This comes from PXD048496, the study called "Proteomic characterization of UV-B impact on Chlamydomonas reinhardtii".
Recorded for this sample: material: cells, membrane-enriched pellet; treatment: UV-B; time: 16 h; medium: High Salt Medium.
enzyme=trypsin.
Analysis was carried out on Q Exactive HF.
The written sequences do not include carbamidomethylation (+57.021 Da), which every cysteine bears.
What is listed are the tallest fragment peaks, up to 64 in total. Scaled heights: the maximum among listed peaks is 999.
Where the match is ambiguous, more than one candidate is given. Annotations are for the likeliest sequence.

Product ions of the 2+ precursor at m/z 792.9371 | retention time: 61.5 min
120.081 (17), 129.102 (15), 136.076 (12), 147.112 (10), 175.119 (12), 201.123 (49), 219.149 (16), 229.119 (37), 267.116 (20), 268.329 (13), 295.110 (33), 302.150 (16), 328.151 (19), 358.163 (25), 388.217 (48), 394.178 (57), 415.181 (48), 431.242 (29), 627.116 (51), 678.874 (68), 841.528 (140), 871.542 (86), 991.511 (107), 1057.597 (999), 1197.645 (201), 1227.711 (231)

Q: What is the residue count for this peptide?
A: Residues: 15.

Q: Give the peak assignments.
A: y1 147.112, y4 388.217, y8 841.528, y10 1057.597, y12 1227.711, y13 2+ 678.874, b2 229.119, b3 358.163, b4 415.181, b11 1197.645, y1-H2O 129.102, a2 201.123

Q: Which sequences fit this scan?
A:
1. DLEGISEALRIPGSK: firm, 99%

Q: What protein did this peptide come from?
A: peptidylprolyl isomerase (CHLRE_03g189800v5, A8IRU6), residues 104 to 118.

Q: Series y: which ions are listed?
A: y1, y4, y8, y10, y12 and y13.

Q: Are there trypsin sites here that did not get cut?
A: Number missed: 1, directly after R10.